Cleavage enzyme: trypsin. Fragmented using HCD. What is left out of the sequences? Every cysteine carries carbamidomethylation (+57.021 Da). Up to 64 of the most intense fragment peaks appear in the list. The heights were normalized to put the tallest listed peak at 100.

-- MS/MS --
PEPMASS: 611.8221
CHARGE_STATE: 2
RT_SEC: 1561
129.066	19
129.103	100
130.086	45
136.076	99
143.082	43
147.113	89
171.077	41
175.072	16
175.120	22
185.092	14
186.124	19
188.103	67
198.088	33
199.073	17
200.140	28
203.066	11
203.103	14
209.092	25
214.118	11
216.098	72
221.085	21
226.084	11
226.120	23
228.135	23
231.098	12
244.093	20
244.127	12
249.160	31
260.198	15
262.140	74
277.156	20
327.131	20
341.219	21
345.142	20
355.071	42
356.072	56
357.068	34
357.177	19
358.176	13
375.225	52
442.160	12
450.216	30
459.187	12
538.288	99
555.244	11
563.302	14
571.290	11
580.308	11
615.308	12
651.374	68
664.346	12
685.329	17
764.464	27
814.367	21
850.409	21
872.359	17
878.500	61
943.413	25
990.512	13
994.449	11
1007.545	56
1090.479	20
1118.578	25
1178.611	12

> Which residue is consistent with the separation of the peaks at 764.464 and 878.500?
Taking the difference yields 114.036, in agreement with asparagine (N), residue mass 114.043.

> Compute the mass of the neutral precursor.
Mass (neutral) 1221.630 Da, computed as (m/z − 1.00728) × 2.

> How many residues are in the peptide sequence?
The peptide is 10 residues long.

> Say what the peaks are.
y1 +K at 147.113 | y2 +D at 262.140 | y3 +I at 375.225 | y4 +Y at 538.288 | y5 +I at 651.374 | y6 +I at 764.464 | y7 +N at 878.500 | y8 +E at 1007.545 | b2 +NT at 216.098 | b3 +E at 345.142 | b4 +N at 459.187 | y1-H2O at 129.103 | y1-NH3 at 130.086 | y2-H2O at 244.127 | y8-NH3 at 990.512 | b2-H2O at 198.088 | b2-NH3 at 199.073 | b3-H2O at 327.131 | b4-NH3 at 442.160 | b5-NH3 at 555.244 | a2 at 188.103 | NI-CO internal at 200.140 | TE-CO internal at 203.103 | EN-H2O internal at 226.084 | NI internal at 228.135 | TE internal at 231.098 | EN internal at 244.093 | IY-CO internal at 249.160 | IY internal at 277.156 | NII internal at 341.219 | ENI internal at 357.177 | Imm-Y at 136.076

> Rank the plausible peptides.
NTENIIYIDK
Conf.: 0.99
Not ruled out: -

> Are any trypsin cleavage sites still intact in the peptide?
The peptide contains none.

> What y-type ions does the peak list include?
y1, y2, y3, y4, y5, y6, y7 and y8.

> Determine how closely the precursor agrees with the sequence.
The calculated m/z comes out at 611.8193, for an error of +4.5 ppm.

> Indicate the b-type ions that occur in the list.
b2, b3 and b4.